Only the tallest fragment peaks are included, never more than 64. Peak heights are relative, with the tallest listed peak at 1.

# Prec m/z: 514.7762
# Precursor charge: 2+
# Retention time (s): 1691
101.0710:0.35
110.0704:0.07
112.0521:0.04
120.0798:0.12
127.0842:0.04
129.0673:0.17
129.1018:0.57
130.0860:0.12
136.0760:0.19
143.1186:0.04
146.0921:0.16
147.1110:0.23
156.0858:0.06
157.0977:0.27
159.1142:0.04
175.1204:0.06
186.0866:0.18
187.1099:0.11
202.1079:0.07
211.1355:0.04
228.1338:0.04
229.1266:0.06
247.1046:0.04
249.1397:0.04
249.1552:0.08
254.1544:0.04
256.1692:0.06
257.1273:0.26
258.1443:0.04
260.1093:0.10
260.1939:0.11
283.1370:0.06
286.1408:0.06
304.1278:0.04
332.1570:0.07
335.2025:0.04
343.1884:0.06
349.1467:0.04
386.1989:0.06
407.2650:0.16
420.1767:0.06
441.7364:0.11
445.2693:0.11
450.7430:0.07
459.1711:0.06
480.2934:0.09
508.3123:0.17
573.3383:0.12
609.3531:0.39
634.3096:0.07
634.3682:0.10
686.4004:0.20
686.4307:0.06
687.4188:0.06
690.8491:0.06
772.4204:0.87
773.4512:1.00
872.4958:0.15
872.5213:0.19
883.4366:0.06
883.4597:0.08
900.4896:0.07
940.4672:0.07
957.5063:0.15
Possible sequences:
- AGQYTTFIK	firm, 99%
Chemical formula: C48H73N11O14
Precursor error: +3.9 ppm
Explained intensity: 51%
Bond coverage: 8 of 8
Organism: Cannabis sativa
Order not fixed by the main ion series: none
Assigned peaks: 147.11 is y(1)+, 260.19 is y(2)+, 407.27 is y(3)+, 508.31 is y(4)+, 609.35 is y(5)+, 772.42 is y(6)+, 900.49 is y(7)+, 450.74 is y(7)++, 957.51 is y(8)+, 129.07 is b(2)+, 257.13 is b(3)+, 129.10 is y(1)-H2O+, 130.09 is y(1)-NH3+, 883.46 is y(7)-NH3+, 441.74 is y(7)-H2O++, 940.47 is y(8)-NH3+, 101.07 is a(2)+, 229.13 is a(3)+, 186.09 is internal GQ, 120.08 is immonium F, 136.08 is immonium Y

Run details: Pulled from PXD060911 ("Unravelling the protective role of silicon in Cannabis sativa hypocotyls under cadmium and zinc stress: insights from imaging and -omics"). Species: Cannabis sativa. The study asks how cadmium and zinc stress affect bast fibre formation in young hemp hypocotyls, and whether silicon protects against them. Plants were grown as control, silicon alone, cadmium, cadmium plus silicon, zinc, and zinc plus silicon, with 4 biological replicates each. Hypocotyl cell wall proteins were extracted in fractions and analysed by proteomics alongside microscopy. The proteins underwent trypsin digestion. MS2 spectra: CID, acquired on TripleTOF 6600.